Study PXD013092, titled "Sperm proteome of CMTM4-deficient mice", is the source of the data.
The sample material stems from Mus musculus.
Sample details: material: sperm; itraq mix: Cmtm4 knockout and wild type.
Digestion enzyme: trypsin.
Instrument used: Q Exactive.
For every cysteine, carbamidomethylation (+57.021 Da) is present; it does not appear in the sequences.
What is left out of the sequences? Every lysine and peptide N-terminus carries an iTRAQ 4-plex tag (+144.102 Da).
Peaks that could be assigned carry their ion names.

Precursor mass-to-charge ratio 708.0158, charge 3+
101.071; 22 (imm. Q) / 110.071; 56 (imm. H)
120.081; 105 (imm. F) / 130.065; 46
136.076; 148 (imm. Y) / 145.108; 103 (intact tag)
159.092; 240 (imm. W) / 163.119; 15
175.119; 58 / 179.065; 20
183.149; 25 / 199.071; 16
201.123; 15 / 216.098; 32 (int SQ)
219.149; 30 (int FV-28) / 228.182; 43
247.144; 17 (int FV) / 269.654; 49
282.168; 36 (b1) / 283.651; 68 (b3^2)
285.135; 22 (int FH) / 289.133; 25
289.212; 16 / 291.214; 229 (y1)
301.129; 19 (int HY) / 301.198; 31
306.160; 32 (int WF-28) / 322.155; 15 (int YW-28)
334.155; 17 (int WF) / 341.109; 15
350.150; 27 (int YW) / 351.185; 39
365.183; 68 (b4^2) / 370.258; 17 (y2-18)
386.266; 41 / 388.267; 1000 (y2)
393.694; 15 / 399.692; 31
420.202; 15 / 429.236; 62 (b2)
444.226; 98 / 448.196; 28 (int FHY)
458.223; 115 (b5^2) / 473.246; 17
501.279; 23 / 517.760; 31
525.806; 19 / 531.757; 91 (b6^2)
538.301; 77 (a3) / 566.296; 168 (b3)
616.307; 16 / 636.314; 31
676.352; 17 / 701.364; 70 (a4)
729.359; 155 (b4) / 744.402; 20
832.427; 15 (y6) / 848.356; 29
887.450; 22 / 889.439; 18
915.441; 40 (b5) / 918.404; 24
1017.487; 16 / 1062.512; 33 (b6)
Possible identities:
- HFHYWFVESQNDPK (99%)
Mods: only the fixed ones | Chemical formula: C95[13C]6H136N24[15N]2O25 | Backbone bonds with an ion: 9 of 13 | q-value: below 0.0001 | From protein: Lysosomal protective protein (Ctsa, P16675) | Measured neutral mass: 2121.026 Da | Order taken from the database: V7-E8, S9-D12